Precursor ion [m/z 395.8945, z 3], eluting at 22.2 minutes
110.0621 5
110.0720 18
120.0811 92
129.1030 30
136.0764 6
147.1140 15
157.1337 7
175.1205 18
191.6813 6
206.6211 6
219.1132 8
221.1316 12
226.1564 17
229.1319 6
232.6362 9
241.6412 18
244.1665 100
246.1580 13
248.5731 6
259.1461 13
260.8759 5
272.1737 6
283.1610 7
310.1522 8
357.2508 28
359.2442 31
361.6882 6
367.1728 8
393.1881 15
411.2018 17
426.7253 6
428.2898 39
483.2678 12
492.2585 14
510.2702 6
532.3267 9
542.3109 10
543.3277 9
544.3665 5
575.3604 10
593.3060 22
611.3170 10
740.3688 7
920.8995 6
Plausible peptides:
1) ATHTVTFALPK - 0.99
Theoretical neutral mass: 1184.6554 Da; Mass error: +5.3 ppm; Intensity explained: 65%; Bonds covered: 8 of 10; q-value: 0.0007; Precursor neutral mass: 1184.662 Da
Interpreted peaks:
mz,ion
110.07,imm H
120.08,imm F
129.10,y1-H2O+
147.11,y1+
219.11,internal FA
226.16,y2-H2O+
244.17,y2+
310.15,b3+
357.25,y3+
393.19,b4-H2O+
411.20,b4+
428.29,y4+
492.26,b5-H2O+
510.27,b5+
575.36,y5+
593.31,b6-H2O+
611.32,b6+
740.37,b7-H2O+

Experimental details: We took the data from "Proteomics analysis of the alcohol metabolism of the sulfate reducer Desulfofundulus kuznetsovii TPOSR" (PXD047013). Sample source (organism): Desulfofundulus sp. TPOSR. The sample: strain: TPOSR (DSM 110707); genome: GCF_011393055.1; material: cells; treatment: lactate (20 mM) as electron donor; time: mid-exponential phase. Protease used: trypsin. Setup: Orbitrap Exploris 480, HCD.